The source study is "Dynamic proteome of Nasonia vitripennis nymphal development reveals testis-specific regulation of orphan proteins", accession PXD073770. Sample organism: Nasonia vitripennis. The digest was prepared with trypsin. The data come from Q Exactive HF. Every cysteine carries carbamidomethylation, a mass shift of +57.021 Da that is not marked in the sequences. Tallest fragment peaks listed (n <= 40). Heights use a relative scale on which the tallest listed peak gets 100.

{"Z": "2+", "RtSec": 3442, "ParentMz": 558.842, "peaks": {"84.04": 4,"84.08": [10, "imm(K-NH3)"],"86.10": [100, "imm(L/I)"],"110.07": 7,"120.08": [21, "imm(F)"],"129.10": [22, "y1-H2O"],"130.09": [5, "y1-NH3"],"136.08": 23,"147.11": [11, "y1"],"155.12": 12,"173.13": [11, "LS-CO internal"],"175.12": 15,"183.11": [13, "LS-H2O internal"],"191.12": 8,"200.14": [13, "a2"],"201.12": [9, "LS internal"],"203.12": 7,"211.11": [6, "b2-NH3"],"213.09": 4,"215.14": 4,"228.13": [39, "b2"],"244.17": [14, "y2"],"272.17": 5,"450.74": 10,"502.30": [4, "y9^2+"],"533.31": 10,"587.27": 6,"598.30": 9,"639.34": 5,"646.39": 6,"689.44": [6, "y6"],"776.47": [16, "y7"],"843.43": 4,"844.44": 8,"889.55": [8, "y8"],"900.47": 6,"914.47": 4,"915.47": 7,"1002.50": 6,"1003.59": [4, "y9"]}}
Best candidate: INLSGFKLPK
Reliability: firm
Chemical formula: C53H89N13O13
Calculated monoisotopic mass: 1115.6703 Da
Order not shown by the fragments: G5-L8